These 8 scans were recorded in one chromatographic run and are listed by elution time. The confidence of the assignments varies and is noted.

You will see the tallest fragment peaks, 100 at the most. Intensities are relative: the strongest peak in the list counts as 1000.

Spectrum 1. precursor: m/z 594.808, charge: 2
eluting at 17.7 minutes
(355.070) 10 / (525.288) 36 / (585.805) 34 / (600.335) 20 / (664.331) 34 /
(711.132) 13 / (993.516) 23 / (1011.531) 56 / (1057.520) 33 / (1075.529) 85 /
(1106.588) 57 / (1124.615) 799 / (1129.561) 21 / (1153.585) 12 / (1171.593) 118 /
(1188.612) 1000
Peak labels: b4 (525.288), precursor-H2O++ (585.805), y5-CH4SO (600.335), y5 (664.331), b8-CH4SO (993.516), b8 (1057.520), precursor (1188.612)
Call: RPRDKQM[Oxidation]EL
Certainty: 90%
Elemental formula: C48H85N17O16S
Theoretical neutral mass: 1187.6081 Da
Protein: Protein HTATIP2 (HTATIP2, Q9BUP3)
Residues: 216-224

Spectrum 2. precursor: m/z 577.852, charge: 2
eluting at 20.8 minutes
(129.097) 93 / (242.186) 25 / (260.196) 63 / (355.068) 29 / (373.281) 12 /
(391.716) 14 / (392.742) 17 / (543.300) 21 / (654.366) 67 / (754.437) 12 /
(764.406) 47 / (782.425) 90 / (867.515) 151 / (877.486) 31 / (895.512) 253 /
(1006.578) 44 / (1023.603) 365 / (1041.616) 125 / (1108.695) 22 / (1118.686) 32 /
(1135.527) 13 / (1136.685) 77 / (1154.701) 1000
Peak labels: y2-H2O (242.186), y2 (260.196), y3 (373.281), b7++ (391.716), b6 (654.366), b7 (782.425), a8 (867.515), b8 (895.512), b9-NH3 (1006.578), b9 (1023.603), precursor (1154.701)
Call: RPNTGKQLKL
Certainty: 90%
Elemental formula: C50H91N17O14
Theoretical neutral mass: 1153.6931 Da
Protein: Protein strawberry notch homolog 1 (SBNO1, A3KN83)
Residues: 1235-1244

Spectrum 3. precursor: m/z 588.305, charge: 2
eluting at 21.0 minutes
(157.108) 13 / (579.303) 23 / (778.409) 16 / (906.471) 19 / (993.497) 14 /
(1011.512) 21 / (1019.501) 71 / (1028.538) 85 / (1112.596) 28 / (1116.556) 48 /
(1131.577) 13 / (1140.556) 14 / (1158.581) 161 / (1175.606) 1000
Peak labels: precursor-H2O++ (579.303), b6-NH3 (778.409), b7-NH3 (906.471), b8-NH3 (993.497), y8 (1019.501), precursor (1175.606)
Call: RPFTRHQSF
Certainty: 60%

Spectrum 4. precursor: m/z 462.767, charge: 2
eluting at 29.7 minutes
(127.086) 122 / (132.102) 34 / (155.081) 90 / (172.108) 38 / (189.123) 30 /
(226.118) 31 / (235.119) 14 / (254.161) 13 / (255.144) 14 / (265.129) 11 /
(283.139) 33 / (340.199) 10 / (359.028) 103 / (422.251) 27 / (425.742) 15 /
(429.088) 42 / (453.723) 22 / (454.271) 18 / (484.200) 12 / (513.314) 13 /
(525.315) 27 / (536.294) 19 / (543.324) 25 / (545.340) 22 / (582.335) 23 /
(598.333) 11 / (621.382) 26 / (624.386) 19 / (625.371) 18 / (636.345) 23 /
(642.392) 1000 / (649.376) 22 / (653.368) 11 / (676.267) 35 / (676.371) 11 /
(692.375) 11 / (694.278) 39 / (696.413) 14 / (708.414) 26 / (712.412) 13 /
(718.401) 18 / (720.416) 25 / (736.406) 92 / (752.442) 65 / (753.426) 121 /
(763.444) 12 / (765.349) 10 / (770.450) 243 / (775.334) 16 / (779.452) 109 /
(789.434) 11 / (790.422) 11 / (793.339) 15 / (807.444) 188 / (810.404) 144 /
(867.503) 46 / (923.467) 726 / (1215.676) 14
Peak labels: a2 (127.086), b2 (155.081), y2 (189.123), PQ internal (226.118), PR internal (254.161), a3 (255.144), b3-H2O (265.129), b3 (283.139), y8-NH3++ (425.742), PRLSA internal (525.315), b5 (536.294), y5 (545.340), a6 (621.382), y6-H2O (624.386), y6-NH3 (625.371), y6 (642.392), b6 (649.376), a7 (708.414), b7-H2O (718.401), b7 (736.406), y7-H2O (752.442), y7-NH3 (753.426), y7 (770.450), a8 (779.452), b8-H2O (789.434), b8-NH3 (790.422), b8 (807.444), y8 (867.503)
Call: GPQPRLSAV
Certainty: 99%
Elemental formula: C40H69N13O12
Theoretical neutral mass: 923.5189 Da
Protein: Tubulin epsilon and delta complex protein 2 (TEDC2, Q7L2K0)
Residues: 253-261

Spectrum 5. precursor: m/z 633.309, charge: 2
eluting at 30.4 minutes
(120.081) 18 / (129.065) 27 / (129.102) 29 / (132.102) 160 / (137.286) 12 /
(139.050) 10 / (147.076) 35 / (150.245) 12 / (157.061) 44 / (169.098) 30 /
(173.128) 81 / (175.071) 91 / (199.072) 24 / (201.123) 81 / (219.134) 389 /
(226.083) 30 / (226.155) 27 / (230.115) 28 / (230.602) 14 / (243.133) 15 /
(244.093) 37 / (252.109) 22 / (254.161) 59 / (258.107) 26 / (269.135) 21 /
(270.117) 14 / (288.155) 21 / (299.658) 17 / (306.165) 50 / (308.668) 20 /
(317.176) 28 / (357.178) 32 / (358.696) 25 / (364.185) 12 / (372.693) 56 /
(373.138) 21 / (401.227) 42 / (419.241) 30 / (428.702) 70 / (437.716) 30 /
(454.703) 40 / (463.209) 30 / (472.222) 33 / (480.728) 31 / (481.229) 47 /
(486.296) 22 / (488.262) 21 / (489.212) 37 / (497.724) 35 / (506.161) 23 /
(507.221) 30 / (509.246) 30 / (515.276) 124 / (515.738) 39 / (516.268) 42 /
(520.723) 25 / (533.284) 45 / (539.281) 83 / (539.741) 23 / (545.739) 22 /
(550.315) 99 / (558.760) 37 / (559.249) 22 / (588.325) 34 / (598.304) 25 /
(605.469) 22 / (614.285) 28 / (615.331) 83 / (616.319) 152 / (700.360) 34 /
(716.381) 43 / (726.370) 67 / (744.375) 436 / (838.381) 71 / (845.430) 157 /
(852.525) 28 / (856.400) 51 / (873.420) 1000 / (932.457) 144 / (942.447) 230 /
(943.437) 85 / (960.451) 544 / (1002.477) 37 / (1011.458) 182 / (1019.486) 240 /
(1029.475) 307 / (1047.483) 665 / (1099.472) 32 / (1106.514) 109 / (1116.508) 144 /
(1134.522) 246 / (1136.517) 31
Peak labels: Imm-F (120.081), y1 (132.102), SS-CO internal (147.076), SS-H2O internal (157.061), SS internal (175.071), y2-H2O (201.123), y2 (219.134), TQ internal (230.115), b2 (254.161), QE internal (258.107), y3-H2O (288.155), b5-H2O++ (299.658), y3 (306.165), b5++ (308.668), b6-NH3++ (364.185), b6++ (372.693), b3 (401.227), b7-NH3++ (428.702), b8-NH3++ (472.222), b8++ (480.728), b4 (515.276), b9-NH3++ (515.738), b10-H2O++ (558.760), b10-NH3++ (559.249), a5 (588.325), b5-H2O (598.304), b5 (616.319), a6 (716.381), b6-H2O (726.370), b6 (744.375), a7 (845.430), b7-NH3 (856.400), b7 (873.420), a8 (932.457), b8-H2O (942.447), b8-NH3 (943.437), b8 (960.451), a9 (1019.486), b9-H2O (1029.475), b9 (1047.483), a10 (1106.514), b10-H2O (1116.508), b10 (1134.522)
Call: RPFNTQESSSL
Certainty: 99%
Elemental formula: C53H84N16O20
Theoretical neutral mass: 1264.6048 Da
Protein: Atos homolog protein A (ATOSA, Q32MH5)
Residues: 394-404

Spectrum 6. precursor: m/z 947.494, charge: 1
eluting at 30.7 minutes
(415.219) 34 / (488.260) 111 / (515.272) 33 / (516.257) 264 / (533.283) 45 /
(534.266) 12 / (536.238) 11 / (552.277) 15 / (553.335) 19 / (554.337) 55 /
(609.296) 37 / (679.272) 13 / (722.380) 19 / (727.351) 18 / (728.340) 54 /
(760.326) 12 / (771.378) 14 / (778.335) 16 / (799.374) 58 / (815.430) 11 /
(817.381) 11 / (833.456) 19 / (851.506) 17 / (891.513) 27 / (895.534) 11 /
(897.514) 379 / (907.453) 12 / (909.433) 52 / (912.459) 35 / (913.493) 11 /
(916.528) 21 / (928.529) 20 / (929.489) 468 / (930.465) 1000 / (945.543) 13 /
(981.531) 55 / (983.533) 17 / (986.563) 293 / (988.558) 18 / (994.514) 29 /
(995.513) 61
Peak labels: y4 (415.219), b5-H2O (515.272), b5-NH3 (516.257), b5 (533.283), y5-H2O (534.266), y5 (552.277), y6 (609.296), y7 (722.380), b7-H2O (727.351), b7-NH3 (728.340), b8-NH3 (799.374), precursor-H2O (929.489), precursor-NH3 (930.465)
Call: QPIGHPDAL
Certainty: 99%
Elemental formula: C42H66N12O13
Theoretical neutral mass: 946.4872 Da
Protein: POLG alternative reading frame (POLGARF, A0A3B3IS91)
Residues: 90-98

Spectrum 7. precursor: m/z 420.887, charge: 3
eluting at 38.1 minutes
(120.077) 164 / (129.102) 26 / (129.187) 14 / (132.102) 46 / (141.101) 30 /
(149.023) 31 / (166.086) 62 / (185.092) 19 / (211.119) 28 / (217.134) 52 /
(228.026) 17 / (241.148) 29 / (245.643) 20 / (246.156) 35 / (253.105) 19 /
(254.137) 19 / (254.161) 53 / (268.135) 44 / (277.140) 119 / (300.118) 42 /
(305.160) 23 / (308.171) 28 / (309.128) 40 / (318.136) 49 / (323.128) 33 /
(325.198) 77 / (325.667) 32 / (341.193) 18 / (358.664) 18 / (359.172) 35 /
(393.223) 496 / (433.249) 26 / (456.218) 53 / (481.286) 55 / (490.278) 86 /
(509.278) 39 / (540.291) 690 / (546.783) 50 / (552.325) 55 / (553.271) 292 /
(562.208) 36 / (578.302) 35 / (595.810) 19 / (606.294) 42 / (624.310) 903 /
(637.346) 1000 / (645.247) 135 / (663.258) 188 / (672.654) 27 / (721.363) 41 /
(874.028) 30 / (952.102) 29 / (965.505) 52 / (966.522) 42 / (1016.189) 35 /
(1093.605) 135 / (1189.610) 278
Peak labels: a2 (141.101), y1 (166.086), PS internal (185.092), PR internal (254.161), PSD internal (300.118), y2-NH3 (305.160), b3-NH3 (308.171), b3 (325.198), RPS internal (341.193), y3 (393.223), RPSD internal (456.218), a5 (481.286), b5 (509.278), y4 (540.291), y9++ (546.783), PRPSD internal (553.271), b6-H2O (606.294), b6 (624.310), y5 (637.346), b7 (721.363), y10 (1189.610)
Call: APRPSDPFARF
Certainty: 99%
Elemental formula: C58H85N17O15
Theoretical neutral mass: 1259.6411 Da
Protein: Double zinc ribbon and ankyrin repeat-containing protein 1 (DZANK1, Q9NVP4)
Residues: 216-226

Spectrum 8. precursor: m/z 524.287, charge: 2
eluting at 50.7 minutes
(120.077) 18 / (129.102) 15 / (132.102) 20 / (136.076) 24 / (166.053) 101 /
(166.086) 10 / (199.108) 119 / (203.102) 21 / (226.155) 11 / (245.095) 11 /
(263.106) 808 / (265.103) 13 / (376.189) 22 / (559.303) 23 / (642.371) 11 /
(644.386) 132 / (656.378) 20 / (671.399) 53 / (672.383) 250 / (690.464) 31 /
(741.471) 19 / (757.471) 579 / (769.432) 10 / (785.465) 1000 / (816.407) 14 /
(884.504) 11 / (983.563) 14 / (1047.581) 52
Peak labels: y1 (166.053), y2-CH4SO (199.108), y2-H2O (245.095), y2 (263.106), y3 (376.189), b5 (559.303), a6 (644.386), b6 (672.383), a7 (757.471), b7 (785.465)
Call: APRFSILPM[Oxidation]
Certainty: 98%
Elemental formula: C48H78N12O12S
Theoretical neutral mass: 1046.5583 Da
Protein: Receptor-type tyrosine-protein phosphatase S (PTPRS, Q13332)
Residues: 244-252

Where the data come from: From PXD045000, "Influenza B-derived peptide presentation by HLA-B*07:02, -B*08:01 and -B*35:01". The sample comes from Homo sapiens. Experimental condition: strain: C1R.B*07:02; material: B-lymphoblastoid cells; genotype: transfected with HLA-B*07:02; treatment: uninfected; extract: HLA class I peptides immunopurified with W6/32 antibody; fraction: pool 2. Enzyme: none (no digestion step). Which instrument? Q Exactive.